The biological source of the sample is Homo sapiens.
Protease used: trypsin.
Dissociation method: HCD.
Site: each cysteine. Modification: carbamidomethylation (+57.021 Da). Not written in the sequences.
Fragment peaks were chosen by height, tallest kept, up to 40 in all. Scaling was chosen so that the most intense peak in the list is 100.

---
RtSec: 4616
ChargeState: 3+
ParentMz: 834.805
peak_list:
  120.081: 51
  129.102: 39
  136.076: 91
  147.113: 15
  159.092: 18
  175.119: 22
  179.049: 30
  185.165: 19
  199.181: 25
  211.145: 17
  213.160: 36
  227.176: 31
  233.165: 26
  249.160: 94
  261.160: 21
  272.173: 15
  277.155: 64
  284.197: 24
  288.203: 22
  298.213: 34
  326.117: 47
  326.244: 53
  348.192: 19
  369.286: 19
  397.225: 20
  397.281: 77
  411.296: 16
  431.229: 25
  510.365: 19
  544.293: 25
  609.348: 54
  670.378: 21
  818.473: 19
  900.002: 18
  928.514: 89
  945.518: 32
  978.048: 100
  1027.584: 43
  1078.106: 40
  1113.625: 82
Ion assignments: 120.081 F immonium, 136.076 Y immonium, 175.119 y1, 185.165 internal LV-28, 213.160 internal LV, 233.165 internal FL-28, 249.160 a2, 261.160 internal FL, 272.173 y2, 277.155 b2, 348.192 b3, 431.229 b4-18, 609.348 y5, 818.473 y14^2, 900.002 y15^2, 928.514 y16^2, 978.048 y17^2, 1027.584 y18^2, 1078.106 y19^2, 1113.625 y20^2
Assignment: YLATVVGYLVVSRPFLDLSHPR (0.90)
Modified residues: none
Molecular formula: C118H184N30O30
Calculated mass: 2501.3795 Da
From protein: ATP-binding cassette sub-family D member 3 (ABCD3, P28288)
Taxon: Homo sapiens